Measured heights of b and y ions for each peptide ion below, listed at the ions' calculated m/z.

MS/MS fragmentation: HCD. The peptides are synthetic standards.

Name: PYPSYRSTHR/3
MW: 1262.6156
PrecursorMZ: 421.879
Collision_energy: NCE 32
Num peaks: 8
175.119 23 y1
261.123 6 b2
410.215 3 y6++
413.226 1 y3
453.731 6 y7++
500.258 3 y4
502.257 100 y8++
583.789 24 y9++

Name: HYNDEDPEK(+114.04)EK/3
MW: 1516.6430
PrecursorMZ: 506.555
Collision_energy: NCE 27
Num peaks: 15
301.130 14 b2
330.125 10 b5++
372.698 99 y5++
387.638 8 b6++
415.172 12 b3
430.211 9 y6++
518.293 11 y3
530.199 52 b4
647.336 11 y4
659.242 50 b5
744.389 62 y5
774.269 100 b6
859.416 8 y6
1000.364 5 b8
1103.485 4 y8

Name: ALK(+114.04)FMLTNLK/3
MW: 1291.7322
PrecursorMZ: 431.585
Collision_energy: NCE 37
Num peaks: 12
147.113 37 y1
185.128 23 b2
214.137 4 b3++
260.197 46 y2
374.240 43 y3
427.266 42 b3
475.287 100 y4
574.335 14 b4
588.372 73 y5
705.375 6 b5
719.412 27 y6
866.480 18 y7

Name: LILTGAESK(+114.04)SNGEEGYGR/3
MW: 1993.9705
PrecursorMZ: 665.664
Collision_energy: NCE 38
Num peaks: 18
175.119 11 y1
227.175 58 b2
232.140 19 y2
340.259 4 b3
395.204 8 y3
452.225 52 y4
581.268 36 y5
605.776 2 y10++
649.292 2 y11++
710.310 15 y6
749.332 3 y13++
767.332 48 y7
881.375 39 y8
968.407 100 y9
1210.545 14 y10
1297.577 26 y11
1426.619 9 y12
1554.678 5 y14

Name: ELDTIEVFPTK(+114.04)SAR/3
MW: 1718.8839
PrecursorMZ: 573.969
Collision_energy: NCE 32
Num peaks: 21
175.119 4 y1
243.134 15 b2
246.156 2 y2
333.188 7 y3
338.690 2 y5++
358.161 2 b3
387.217 58 y6++
459.209 14 b4
460.751 22 y7++
510.285 1 y8++
572.293 2 b5
574.807 3 y9++
575.326 9 y4
676.374 17 y5
701.335 4 b6
773.426 100 y6
800.404 1 b7
920.495 37 y7
1019.563 13 y8
1148.606 11 y9
1261.690 1 y10

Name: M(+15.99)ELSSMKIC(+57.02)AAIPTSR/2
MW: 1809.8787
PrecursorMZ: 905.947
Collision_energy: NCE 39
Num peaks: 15
175.119 43 y1
262.151 10 y2
277.085 58 b2
390.169 36 b3
460.251 100 y4
573.336 17 y5
644.373 25 y6
715.410 28 y7
875.440 93 y8
988.524 69 y9
1116.619 45 y10
1247.660 19 y11
1334.692 26 y12
1421.724 31 y13
1534.808 9 y14

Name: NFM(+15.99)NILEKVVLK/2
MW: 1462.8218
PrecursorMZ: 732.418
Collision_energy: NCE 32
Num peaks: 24
147.113 66 y1
260.197 80 y2
262.119 43 b2
359.265 40 y3
409.154 39 b3
458.334 22 y4
503.755 12 b8++
523.197 25 b4
528.345 3 y9++
553.289 14 b9++
586.429 24 y5
601.862 60 y10++
636.281 30 b5
675.397 42 y11++
715.471 31 y6
749.365 5 b6
828.555 100 y7
878.408 12 b7
941.639 29 y8
1006.503 9 b8
1055.682 59 y9
1105.571 27 b9
1202.718 32 y10
1204.639 27 b10

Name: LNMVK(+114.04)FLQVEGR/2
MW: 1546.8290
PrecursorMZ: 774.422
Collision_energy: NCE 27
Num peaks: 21
175.119 13 y1
228.134 47 b2
232.140 28 y2
359.175 52 b3
361.183 26 y3
458.243 17 b4
460.251 19 y4
545.804 17 y8++
588.310 44 y5
595.338 22 y9++
660.858 51 y10++
700.381 19 b5
701.394 58 y6
717.880 39 y11++
847.449 12 b6
848.462 93 y7
960.534 18 b7
1090.600 100 y8
1187.661 12 b9
1189.669 37 y9
1320.709 18 y10

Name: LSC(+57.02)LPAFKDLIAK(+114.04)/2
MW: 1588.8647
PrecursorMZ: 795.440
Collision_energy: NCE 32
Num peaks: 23
201.123 13 b2
261.156 41 y1
332.193 48 y2
361.154 43 b3
445.277 6 y3
474.238 7 b4
558.361 2 y4
558.824 6 y9++
615.366 1 y10++
642.328 2 b6
673.388 8 y5
738.898 2 y12++
789.396 2 b7
801.483 8 y6
948.551 8 y7
1019.588 6 y8
1032.518 6 b9
1116.641 100 y9
1145.602 11 b10
1229.725 6 y10
1258.686 10 b11
1329.724 6 b12
1389.756 2 y11

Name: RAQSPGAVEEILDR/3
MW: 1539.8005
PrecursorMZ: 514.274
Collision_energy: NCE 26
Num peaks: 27
175.119 13 y1
258.661 5 y4++
270.648 1 b5++
290.146 22 y2
299.159 8 b6++
334.677 22 b7++
356.204 7 b3
384.212 19 b8++
387.703 4 y6++
403.230 41 y3
437.237 8 y7++
443.236 14 b4
448.733 12 b9++
513.254 10 b10++
516.314 36 y4
549.793 6 y10++
569.796 2 b11++
597.310 37 b6
645.357 52 y5
668.347 100 b7
767.416 34 b8
774.399 71 y6
873.468 12 y7
896.458 10 b9
944.505 1 y8
1001.526 3 y9
1025.501 10 b10